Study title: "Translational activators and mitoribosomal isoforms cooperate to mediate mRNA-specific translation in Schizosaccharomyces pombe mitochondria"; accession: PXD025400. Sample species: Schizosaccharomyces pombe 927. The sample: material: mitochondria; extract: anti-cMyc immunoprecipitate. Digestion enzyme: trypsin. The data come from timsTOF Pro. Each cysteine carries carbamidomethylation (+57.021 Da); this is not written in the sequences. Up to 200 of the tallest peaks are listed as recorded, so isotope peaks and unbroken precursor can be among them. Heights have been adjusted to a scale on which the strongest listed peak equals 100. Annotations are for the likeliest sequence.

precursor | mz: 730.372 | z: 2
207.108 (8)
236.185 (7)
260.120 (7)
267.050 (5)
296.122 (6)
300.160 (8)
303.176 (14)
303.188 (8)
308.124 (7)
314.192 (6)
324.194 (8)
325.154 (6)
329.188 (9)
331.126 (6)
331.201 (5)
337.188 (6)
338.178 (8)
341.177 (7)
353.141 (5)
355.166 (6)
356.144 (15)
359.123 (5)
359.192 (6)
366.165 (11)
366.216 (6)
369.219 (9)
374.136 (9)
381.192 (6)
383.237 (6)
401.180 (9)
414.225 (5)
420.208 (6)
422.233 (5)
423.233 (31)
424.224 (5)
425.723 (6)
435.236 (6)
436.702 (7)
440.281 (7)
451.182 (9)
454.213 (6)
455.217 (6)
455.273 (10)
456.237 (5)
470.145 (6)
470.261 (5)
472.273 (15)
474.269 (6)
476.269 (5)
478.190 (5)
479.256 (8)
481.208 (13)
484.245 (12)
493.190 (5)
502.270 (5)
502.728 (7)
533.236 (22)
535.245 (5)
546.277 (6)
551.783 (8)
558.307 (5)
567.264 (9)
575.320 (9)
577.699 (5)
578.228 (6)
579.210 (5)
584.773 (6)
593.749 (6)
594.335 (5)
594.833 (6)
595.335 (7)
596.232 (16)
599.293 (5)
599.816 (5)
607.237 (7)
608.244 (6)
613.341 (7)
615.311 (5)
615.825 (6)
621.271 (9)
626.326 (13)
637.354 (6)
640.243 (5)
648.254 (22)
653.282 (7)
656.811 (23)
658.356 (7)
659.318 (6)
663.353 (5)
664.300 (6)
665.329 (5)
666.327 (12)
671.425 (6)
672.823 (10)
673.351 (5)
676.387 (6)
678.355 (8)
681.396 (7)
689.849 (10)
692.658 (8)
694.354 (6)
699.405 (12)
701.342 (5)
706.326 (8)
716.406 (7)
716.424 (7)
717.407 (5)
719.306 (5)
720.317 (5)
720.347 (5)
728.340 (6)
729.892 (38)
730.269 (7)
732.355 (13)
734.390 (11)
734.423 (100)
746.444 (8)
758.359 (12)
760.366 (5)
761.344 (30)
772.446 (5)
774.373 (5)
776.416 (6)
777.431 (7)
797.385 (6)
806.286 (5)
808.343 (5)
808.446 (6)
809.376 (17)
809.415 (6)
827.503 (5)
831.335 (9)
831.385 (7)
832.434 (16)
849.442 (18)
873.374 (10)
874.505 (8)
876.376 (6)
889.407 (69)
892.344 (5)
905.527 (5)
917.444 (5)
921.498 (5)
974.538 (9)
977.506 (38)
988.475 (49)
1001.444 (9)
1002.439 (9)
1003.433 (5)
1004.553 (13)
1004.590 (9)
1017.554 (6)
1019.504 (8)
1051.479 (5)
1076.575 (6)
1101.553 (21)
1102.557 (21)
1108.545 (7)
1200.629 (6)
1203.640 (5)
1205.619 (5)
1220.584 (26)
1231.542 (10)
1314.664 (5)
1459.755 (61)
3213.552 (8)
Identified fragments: 260.120 (b3) | 303.176 (y2) | 331.201 (a4) | 341.177 (b4-H2O) | 359.192 (b4) | 401.180 (y3-NH3) | 472.273 (b5) | 533.236 (y4) | 648.254 (y5) | 681.396 (b7-H2O) | 699.405 (b7) | 761.344 (y6) | 889.407 (y7) | 988.475 (y8) | 1101.553 (y9) | 1102.557 (y9 M+1) | 1200.629 (y10)
Leading candidate: TGTVLVQIDDDQR
Estimated confidence: 99%
Also possible: none
PTMs: none | Formula: C60H102N18O24 | Calculated mass: 1458.7314 Da | Share of listed intensity explained: 19% | Cleavages seen: 8 of 12 | Protein: Vacuolar membrane-associated protein iml1 (iml1, O74788) | Taxon: Schizosaccharomyces pombe